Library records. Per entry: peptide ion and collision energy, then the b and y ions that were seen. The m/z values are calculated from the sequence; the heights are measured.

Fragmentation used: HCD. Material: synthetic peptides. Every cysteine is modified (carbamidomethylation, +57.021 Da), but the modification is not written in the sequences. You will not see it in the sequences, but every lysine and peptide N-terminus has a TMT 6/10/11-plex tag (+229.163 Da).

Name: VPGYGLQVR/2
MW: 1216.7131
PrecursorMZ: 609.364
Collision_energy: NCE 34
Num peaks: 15
175.119 17 y1
274.187 2 y2
329.239 90 b1
402.246 2 y3
445.248 6 y8 2+
483.313 2 b3
572.352 3 y5
646.376 3 b4
703.398 12 b5
735.415 2 y6
792.436 4 y7
816.482 6 b6
889.489 100 y8
944.540 6 b7
1043.609 3 b8

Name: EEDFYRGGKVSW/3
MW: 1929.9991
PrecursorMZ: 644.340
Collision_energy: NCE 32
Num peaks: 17
205.097 5 y1
292.129 5 y2
359.213 6 b1
488.255 8 b2
509.803 1 y7 2+
535.261 12 b6 2+
563.772 1 b7 2+
591.335 3 y8 2+
603.282 73 b3
664.869 100 y9 2+
722.383 11 y10 2+
750.351 20 b4
786.904 13 y11 2+
805.477 3 y5
862.498 16 y6
863.962 2 b11 2+
913.414 6 b5

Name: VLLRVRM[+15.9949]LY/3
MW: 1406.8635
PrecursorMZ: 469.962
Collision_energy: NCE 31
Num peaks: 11
182.081 91 y1
295.165 10 y2
329.239 36 b1
356.258 48 b4 2+
405.792 7 b5 2+
442.323 100 b2
483.842 16 b6 2+
540.323 12 y8 2+
555.407 26 b3
598.302 9 y4
697.370 16 y5

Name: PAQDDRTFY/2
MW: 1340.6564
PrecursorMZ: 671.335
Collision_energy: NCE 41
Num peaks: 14
182.081 12 y1
327.223 3 b1
329.150 13 y2
398.260 42 b2
456.740 18 b6 2+
507.264 4 b7 2+
526.319 32 b3
586.298 72 y4
641.346 79 b4
701.325 100 y5
756.373 66 b5
816.352 9 y6
944.411 8 y7
1015.448 15 y8

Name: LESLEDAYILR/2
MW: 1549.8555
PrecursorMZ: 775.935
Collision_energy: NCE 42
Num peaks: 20
175.119 100 y1
288.203 16 y2
343.254 35 b1
401.287 8 y3
472.297 37 b2
559.329 32 b3
564.350 7 y4
635.388 95 y5
672.413 26 b4
750.414 14 y6
801.456 16 b5
879.457 4 y7
916.482 70 b6
987.520 36 b7
992.541 3 y8
1079.573 11 y9
1150.583 11 b8
1208.616 8 y10
1263.667 1 b9
1376.751 6 b10